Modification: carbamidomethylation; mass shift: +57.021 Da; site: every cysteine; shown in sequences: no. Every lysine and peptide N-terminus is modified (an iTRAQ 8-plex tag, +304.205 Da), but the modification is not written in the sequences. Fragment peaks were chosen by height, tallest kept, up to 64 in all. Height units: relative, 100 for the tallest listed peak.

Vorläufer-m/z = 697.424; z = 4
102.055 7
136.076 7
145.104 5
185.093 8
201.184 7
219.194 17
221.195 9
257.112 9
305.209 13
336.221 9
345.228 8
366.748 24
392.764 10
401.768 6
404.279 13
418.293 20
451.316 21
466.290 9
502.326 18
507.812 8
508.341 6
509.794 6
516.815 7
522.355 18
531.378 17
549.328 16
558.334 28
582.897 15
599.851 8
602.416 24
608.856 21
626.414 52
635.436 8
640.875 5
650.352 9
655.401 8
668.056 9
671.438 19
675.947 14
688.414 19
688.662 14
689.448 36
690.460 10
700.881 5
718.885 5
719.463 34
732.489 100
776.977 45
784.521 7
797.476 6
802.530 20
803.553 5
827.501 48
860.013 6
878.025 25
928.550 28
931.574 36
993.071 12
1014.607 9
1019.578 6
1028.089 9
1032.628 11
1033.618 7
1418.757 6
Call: LLASLETTTDSVSKPLAK
Reliability: 0.99
Other candidates: nothing close
Modifications: only the fixed ones
Intensity explained: 67%
Cleavages seen: 17 of 17
Taxon: Phaeodactylum tricornutum
Order not fixed by the main ion series: none
Labelled peaks:
102.055: imm(E)
305.209: tag ion
366.748: y4++
418.293: b1
451.316: y1
522.355: y2
531.378: b2
582.897: y5++
602.416: b3
626.414: y6++
635.436: y3
671.438: b4-H2O
675.947: y7++
689.448: b4
719.463: y8++
732.489: y4
776.977: y9++
784.521: b5-H2O
802.530: b5
827.501: y10++
878.025: y11++
928.550: y12++
931.574: b6
993.071: y13++
1014.607: b7-H2O
1019.578: b14-NH3++
1028.089: b14++
1032.628: b7
1418.757: b11-H2O

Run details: The sample derives from Phaeodactylum tricornutum. Experimental condition: material: cells. Peptides were produced with trypsin as the protease. Tandem mass spectra were obtained on LTQ Orbitrap Velos.